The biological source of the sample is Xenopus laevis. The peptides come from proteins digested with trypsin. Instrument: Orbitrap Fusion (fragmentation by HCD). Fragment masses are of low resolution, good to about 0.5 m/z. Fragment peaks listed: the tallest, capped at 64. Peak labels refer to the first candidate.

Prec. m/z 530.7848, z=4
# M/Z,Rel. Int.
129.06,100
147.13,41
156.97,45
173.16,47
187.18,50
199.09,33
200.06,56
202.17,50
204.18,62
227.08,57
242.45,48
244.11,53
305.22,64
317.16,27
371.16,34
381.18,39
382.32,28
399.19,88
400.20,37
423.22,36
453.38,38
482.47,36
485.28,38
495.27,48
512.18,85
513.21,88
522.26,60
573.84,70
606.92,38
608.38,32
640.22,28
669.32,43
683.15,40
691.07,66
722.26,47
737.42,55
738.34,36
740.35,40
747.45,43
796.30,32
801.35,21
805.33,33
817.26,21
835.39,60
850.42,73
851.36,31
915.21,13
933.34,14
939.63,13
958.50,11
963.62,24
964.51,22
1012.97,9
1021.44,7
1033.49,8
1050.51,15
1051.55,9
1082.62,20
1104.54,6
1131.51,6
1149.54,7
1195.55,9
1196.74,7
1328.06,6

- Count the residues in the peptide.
  18 amino acid residues.

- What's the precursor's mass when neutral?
  The neutral mass is 2119.110 Da, from (m/z − 1.00728) × 4.

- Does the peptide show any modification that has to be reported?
  None.

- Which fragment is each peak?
  147.13	y1 +K
204.18	y2 +G
317.16	y3 +L
608.38	y5 +KY
737.42	y6 +E
850.42	y7 +I
963.62	y8 +L
482.47	y8++
1050.51	y9 +S
640.22	y11++ +DN
691.07	y12++ +T
805.33	y14++ +PM
939.63	y16++ +RI
399.19	b3 +NQR
200.06	b3++
512.18	b4 +I
740.35	b6 +PM
129.06	y1-H2O
1033.49	y9-NH3
381.18	b3-H2O
495.27	b4-NH3
371.16	a3
851.36	y7 iso1
1051.55	y9 iso1

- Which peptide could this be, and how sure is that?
  NQRIPMTDNSLIEKYLGK (prob. 99%)